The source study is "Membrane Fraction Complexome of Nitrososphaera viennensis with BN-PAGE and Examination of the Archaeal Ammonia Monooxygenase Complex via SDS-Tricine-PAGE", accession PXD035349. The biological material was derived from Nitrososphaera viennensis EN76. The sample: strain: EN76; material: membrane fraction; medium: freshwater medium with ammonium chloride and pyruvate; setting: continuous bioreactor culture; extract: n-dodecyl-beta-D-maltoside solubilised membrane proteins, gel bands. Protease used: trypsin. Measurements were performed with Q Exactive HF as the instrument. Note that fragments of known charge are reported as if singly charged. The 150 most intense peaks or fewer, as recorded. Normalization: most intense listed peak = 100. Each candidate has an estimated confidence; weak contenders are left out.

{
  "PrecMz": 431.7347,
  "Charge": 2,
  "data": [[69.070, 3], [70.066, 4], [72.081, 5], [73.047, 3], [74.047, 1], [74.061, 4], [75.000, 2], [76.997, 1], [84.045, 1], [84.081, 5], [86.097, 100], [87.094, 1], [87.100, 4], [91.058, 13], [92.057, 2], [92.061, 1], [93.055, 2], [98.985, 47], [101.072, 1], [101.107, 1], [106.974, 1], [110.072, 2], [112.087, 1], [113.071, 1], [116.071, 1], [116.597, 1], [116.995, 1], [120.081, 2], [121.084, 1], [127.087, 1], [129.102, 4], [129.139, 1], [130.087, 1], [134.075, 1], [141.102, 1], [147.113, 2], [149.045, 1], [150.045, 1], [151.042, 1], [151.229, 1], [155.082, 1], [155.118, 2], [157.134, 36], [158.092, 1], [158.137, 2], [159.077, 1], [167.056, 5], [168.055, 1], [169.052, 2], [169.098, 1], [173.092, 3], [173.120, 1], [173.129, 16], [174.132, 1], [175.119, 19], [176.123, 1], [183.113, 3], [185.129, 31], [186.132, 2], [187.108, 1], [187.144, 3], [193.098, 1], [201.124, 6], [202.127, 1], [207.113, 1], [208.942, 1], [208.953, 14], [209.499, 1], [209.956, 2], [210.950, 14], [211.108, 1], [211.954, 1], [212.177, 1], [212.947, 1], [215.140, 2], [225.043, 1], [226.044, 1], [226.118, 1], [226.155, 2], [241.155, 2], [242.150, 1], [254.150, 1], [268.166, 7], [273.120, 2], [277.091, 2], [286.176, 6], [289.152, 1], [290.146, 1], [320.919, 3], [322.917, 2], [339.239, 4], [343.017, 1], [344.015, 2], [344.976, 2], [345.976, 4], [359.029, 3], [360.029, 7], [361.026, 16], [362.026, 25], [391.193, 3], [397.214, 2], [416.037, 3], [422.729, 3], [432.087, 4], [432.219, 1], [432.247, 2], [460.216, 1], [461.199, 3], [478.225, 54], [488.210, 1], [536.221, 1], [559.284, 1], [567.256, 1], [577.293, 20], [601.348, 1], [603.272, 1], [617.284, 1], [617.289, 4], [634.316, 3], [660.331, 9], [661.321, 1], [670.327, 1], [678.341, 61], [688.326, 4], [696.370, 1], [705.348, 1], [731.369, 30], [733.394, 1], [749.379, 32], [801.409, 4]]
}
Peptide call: IATVSTDR
Probability: 99%
Theoretical neutral mass: 861.4556 Da; Precursor error: -0.9 ppm; Cleavages seen: 7 of 7; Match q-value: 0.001; Protein: Uncharacterized protein (NVIE_016740, A0A060HS03); Precursor neutral mass: 861.455 Da; Specificity: one end was not made by the enzyme; Order taken from the database: none
Annotation:
- L/I immonium, 86.10
- y6, 678.34
- y4, 478.23
- a2, 157.13
- y7, 749.38
- b2, 185.13
- y7-H2O, 731.37
- y5, 577.29
- y1, 175.12
- int(TV-CO), 173.13
- y6-H2O, 660.33
- b3-H2O, 268.17
- int(TV), 201.12
- b3, 286.18
- V immonium, 72.08
- L/I immonium M+1, 87.10
- T immonium, 74.06
- int(TV-H2O), 183.11
- y4-NH3, 461.20
- parent-H2O++, 422.73
- y3, 391.19
- int(AT), 173.09
- b2 M+1, 186.13
- a2 M+1, 158.14
- y2-NH3, 273.12
- R-NH3 immonium, 112.09
- y6-NH3, 661.32
- y2, 290.15
- int(TV-CO) M+1, 174.13
- y1 M+1, 176.12
- y1-NH3, 158.09
- int(AT-H2O), 155.08
- y5-H2O, 559.28
- int(VS), 187.11
- y5++, 289.15
- y4-H2O, 460.22
- int(TV) M+1, 202.13
- int(VS-H2O), 169.10